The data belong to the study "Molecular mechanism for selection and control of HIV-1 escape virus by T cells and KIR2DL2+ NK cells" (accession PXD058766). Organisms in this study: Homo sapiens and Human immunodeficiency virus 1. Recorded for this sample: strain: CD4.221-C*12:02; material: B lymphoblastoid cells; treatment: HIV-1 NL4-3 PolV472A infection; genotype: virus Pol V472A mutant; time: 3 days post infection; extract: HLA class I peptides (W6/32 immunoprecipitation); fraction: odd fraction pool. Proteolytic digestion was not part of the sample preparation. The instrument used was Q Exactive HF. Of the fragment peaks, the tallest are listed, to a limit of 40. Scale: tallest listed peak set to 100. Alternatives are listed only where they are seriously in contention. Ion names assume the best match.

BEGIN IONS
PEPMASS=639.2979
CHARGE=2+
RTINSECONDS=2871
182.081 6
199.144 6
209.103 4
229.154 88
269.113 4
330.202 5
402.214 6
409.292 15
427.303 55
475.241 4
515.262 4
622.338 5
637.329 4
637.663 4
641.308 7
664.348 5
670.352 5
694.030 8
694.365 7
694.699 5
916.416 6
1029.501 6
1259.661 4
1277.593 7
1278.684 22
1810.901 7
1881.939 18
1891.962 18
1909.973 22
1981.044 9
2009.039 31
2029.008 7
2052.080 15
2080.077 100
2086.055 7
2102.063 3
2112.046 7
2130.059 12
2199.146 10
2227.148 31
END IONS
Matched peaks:
182.081  y1
269.113  y2
916.416  y7
1029.501  y8
Candidate: M(ox)TLNERFTSY
Probability correct: 90%
Chemical formula: C55H84N14O19S
Calculated mass: 1276.5758 Da
Explained intensity: 4%
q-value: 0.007
Organism: Homo sapiens
Stretches of unproven order: M1-T2, N4-T8